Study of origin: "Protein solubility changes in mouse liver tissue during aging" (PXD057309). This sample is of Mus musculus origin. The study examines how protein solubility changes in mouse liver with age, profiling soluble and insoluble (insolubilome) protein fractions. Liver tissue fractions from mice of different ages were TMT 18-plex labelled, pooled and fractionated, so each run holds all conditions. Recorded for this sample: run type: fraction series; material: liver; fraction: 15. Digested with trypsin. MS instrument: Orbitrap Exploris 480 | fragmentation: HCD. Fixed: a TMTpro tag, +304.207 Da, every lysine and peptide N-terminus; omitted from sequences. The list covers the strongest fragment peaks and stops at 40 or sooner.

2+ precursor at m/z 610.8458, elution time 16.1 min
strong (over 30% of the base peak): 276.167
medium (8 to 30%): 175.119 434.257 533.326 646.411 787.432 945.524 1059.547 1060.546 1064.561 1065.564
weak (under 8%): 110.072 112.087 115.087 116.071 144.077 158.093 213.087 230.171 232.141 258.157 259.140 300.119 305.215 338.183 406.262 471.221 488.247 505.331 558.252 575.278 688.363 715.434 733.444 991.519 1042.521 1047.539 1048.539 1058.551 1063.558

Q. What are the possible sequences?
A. EVISPDTR - 0.99

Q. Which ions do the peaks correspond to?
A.
- R-NH3 immonium, 112.09
- y1-NH3+, 158.09
- y1+, 175.12
- int. PD, 213.09
- y2-H2O+, 258.16
- y2-NH3+, 259.14
- y2+, 276.17
- int. SPD, 300.12
- tag ion, 305.22
- a1+, 406.26
- b1+, 434.26
- y4-NH3+, 471.22
- y4+, 488.25
- a2+, 505.33
- b2+, 533.33
- y5-NH3+, 558.25
- y5+, 575.28
- b3+, 646.41
- y6+, 688.36
- b4-H2O+, 715.43
- b4+, 733.44
- y7+, 787.43
- b6+, 945.52

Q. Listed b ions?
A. b1, b2, b3, b4 and b6.

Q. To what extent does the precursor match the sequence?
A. The m/z should be 610.8439 in theory, so the error is +3.1 ppm.

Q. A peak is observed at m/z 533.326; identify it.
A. The peak at m/z 533.326 comes from b2+, that is, the first 2 residues (EV), charge 1+.

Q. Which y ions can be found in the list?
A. y1, y2, y4, y5, y6 and y7.